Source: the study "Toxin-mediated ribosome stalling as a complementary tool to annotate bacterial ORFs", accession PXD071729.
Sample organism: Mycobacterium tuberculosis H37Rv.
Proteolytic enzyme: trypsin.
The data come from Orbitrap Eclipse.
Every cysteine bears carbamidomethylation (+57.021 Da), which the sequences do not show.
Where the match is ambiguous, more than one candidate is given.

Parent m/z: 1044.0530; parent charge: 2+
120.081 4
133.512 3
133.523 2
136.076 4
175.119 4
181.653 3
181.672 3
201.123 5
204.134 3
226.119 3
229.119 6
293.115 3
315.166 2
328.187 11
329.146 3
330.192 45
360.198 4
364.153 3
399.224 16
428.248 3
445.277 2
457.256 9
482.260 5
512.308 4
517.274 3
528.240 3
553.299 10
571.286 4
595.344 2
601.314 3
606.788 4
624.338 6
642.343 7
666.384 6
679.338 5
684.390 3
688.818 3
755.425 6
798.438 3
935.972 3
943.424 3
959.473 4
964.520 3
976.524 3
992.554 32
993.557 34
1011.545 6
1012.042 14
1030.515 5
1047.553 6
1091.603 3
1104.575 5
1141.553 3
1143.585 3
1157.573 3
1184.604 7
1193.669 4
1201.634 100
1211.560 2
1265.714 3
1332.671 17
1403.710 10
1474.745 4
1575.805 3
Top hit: DIVAITAAMPGPTGLTAFGQR
Confidence in the match: 99%
Modified residues: none; Molecular formula: C92H151N25O28S; Monoisotopic mass: 2086.0881 Da; Matched intensity: 47%; Cleavages seen: 12 of 20; Protein: 1-deoxy-D-xylulose-5-phosphate synthase (dxs, P9WNS3); Organism: Mycobacterium tuberculosis; Observed mass: 2086.091 Da; Order taken from the database: D1-I2, P12-F18, G19-Q20
Matched peaks: 175.119 [y_1]; 360.198 [y_3]; 1047.553 [y_10]; 1104.575 [y_11]; 1201.634 [y_12]; 601.314 [y_12 2+]; 1332.671 [y_13]; 1403.710 [y_14]; 1474.745 [y_15]; 1575.805 [y_16]; 229.119 [b_2]; 328.187 [b_3]; 399.224 [b_4]; 512.308 [b_5]; 684.390 [b_7]; 755.425 [b_8]; 1030.515 [y_10-NH3]; 1184.604 [y_12-NH3]; 595.344 [b_6-H2O]; 666.384 [b_7-H2O]; 201.123 [a_2]; 120.081 [imm(F)]
Probably mixed in: AEQAGAQAEAAAAAYEAAFAATVPPPVIEANR, 3+, precursor 1042.86. Ions: 329.146 [b_3]; 528.240 [b_6]; 992.554 [y_9]; 1211.560 [b_14]